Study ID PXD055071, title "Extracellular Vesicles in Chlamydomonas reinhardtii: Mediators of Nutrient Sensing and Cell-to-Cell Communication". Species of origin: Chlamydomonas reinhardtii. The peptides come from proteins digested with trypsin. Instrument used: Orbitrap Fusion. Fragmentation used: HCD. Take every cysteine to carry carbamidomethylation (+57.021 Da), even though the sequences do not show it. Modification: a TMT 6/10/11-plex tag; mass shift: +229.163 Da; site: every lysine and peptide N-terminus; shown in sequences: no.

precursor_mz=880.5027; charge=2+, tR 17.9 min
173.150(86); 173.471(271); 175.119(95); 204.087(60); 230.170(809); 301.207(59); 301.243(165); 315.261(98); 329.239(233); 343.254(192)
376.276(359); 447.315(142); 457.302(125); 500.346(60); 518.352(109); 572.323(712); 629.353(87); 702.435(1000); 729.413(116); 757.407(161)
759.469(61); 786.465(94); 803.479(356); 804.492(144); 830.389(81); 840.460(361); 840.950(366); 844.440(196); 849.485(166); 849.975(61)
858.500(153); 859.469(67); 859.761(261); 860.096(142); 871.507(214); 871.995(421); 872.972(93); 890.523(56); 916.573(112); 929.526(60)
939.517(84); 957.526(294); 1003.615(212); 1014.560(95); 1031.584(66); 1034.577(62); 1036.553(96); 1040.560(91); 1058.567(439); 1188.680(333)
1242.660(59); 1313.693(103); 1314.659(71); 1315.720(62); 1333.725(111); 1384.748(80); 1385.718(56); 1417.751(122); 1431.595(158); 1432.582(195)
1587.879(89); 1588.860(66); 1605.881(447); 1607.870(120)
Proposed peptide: LNDGQSLTPSAAK - 99%
Mods: only the fixed ones
Calculated monoisotopic mass: 1758.9882 Da
Precursor error: +1.5 ppm
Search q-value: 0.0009
Measured neutral mass: 1758.991 Da
Order not shown by the fragments: P9-S10
Marked peaks:
230.17  tag ion
315.26  a1
343.25  b1
376.28  y1
447.32  y2
457.30  b2
518.35  y3
572.32  b3
629.35  b4
702.44  y5
729.41  a5
757.41  b5
786.47  y6-NH3
803.48  y6
844.44  b6
871.51  precursor-H2O++
872.00  precursor-NH3++
916.57  y7
929.53  a7
939.52  b7-H2O
957.53  b7
1003.62  y8
1040.56  b8-H2O
1058.57  b8
1188.68  y10
1242.66  b10
1313.69  b11
1384.75  b12
1417.75  y12